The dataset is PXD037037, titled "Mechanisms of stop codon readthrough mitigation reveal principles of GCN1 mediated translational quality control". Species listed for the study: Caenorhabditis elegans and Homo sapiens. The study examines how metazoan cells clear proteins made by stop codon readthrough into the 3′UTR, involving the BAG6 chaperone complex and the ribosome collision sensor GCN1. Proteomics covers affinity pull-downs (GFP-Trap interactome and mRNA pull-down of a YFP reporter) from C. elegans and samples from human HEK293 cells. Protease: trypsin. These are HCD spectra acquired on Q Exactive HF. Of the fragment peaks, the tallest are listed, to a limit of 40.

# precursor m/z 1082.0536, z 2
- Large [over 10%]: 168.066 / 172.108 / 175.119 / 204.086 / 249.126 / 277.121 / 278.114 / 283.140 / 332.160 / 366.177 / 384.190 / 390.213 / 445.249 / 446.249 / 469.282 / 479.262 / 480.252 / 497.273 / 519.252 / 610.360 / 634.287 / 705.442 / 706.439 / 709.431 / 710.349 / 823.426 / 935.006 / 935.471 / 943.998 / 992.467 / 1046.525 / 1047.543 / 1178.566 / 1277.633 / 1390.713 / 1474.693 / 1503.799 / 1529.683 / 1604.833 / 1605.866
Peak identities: 175.119 (y1), 390.213 (y3), 519.252 (y4), 634.287 (y5), 992.467 (y9), 1178.566 (y10), 1277.633 (y11), 1390.713 (y12), 1503.799 (y13), 1604.833 (y14), 943.998 (y17^2), 277.121 (b2), 935.471 (y17-NH3^2), 249.126 (a2), 283.140 (internal-PGQ), 384.190 (internal-PGQT), 497.273 (internal-PGQTL), 610.360 (internal-PGQTLI)
Top candidate: FEPGQTLIVK[Carboxymethyl]GSTIDESQR - medium, 75%